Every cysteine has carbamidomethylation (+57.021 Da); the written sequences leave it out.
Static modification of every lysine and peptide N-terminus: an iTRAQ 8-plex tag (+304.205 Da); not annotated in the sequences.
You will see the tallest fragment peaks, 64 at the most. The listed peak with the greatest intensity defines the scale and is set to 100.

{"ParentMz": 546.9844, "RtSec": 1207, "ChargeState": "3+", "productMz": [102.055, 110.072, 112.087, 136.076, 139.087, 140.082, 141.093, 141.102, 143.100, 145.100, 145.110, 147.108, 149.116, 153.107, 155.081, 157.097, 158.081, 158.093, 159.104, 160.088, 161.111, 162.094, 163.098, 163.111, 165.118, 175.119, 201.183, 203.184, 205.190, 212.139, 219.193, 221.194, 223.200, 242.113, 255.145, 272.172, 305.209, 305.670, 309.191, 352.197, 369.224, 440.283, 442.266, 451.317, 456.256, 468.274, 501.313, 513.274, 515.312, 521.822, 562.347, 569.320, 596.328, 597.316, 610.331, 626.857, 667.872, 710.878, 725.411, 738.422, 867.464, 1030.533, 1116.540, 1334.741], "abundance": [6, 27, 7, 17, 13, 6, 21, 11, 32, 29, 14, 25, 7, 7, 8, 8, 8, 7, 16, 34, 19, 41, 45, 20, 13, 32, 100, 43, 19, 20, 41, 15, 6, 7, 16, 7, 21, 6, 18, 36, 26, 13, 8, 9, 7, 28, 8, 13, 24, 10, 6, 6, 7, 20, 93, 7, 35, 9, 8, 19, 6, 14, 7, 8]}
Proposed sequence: YEKPGSPPR, firm
Chemical formula: C60[13C]14H119N19[15N]2O20; Calculated monoisotopic mass: 1637.9351 Da; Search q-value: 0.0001; From protein: Fibronectin (FN1, P02751); Taxon: Homo sapiens; Observed mass: 1637.931 Da
Marked peaks: 102.06 -> imm. E; 112.09 -> imm. R-NH3; 136.08 -> imm. Y; 158.09 -> y1-NH3; 175.12 -> y1; 242.11 -> int PGS; 255.15 -> y2-NH3; 272.17 -> y2; 305.67 -> y6^2; 352.20 -> y3-NH3; 369.22 -> y3; 440.28 -> a1; 456.26 -> y4; 468.27 -> b1; 513.27 -> y5; 515.31 -> b3^2; 521.82 -> y7^2; 569.32 -> a2; 597.32 -> b2; 610.33 -> y6; 626.86 -> b6-H2O^2

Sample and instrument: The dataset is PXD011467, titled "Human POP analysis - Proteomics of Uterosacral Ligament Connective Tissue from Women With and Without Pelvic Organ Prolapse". organism=Homo sapiens. Sample conditions: material: uterosacral ligament connective tissue. The protein sample was treated with trypsin for digestion. Mass spectrometer: Q Exactive.